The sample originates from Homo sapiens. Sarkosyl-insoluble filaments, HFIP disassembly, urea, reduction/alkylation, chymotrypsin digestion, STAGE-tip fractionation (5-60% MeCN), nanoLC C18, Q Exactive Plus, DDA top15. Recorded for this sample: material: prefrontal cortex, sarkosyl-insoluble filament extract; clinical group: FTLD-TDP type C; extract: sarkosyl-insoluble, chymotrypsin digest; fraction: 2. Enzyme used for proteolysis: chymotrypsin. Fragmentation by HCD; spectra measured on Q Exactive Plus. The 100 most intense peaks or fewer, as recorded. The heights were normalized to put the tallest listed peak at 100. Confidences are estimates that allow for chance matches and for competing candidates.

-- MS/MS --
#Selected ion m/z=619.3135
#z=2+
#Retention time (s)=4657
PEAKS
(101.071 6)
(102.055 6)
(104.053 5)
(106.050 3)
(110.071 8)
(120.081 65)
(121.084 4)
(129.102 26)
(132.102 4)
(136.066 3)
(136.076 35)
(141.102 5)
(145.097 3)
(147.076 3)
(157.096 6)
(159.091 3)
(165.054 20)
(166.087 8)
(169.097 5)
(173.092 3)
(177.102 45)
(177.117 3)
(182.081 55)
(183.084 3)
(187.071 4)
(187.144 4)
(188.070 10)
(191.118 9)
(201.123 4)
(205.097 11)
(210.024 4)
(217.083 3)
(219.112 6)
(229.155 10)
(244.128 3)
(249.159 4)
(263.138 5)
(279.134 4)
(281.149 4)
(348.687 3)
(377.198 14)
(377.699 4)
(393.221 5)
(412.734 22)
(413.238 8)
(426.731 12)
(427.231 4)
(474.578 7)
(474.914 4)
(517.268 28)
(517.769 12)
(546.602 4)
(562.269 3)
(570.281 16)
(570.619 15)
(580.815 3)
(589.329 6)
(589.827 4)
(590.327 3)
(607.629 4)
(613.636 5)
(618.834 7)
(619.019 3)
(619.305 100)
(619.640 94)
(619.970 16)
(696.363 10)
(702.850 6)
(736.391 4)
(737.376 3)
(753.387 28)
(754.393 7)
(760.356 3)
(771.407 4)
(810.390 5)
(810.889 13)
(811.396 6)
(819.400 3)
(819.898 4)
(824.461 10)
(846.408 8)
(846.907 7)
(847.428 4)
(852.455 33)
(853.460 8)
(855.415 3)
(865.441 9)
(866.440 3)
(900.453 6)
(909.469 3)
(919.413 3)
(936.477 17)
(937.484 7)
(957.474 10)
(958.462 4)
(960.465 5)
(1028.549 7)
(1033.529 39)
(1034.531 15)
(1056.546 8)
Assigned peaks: y1 +Y = 182.081; y2 +V = 281.149; y6 = 736.391; y7 +E = 865.441; y8 +A = 936.477; y9 +P = 1033.529; y9++ = 517.268; b2 +GF = 205.097; b7 = 771.407; b8 +E = 900.453; b9 +G = 957.474; b10 +V = 1056.546; y2-H2O = 263.138; y7-H2O = 847.428; a2 = 177.102; a10 = 1028.549; internal GV-CO = 129.102; internal PA-CO = 141.102; internal GV = 157.096; internal PA = 169.097; internal EG = 187.071; internal PAERLE = 696.363; immonium E = 102.055; immonium F = 120.081; immonium Y = 136.076; immonium F isotope = 121.084; y1 isotope = 183.084; y9++ isotope = 517.769; y7 isotope = 866.440; y8 isotope = 937.484; y9 isotope = 1034.531
Ranking:
* GFPAERLEGVY 99%
PTMs: none
Elemental formula: C57H84N14O17
Theoretical neutral mass: 1236.6139 Da
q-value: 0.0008
From protein: Phosphatidylinositol 3,4,5-trisphosphate 3-phosphatase and dual-specificity protein phosphatase PTEN (PTEN, P60484)
Position in protein: 36-46
Peptide ends: one end was not made by the enzyme
Residues the ladder does not order: G1-F2, R6-L7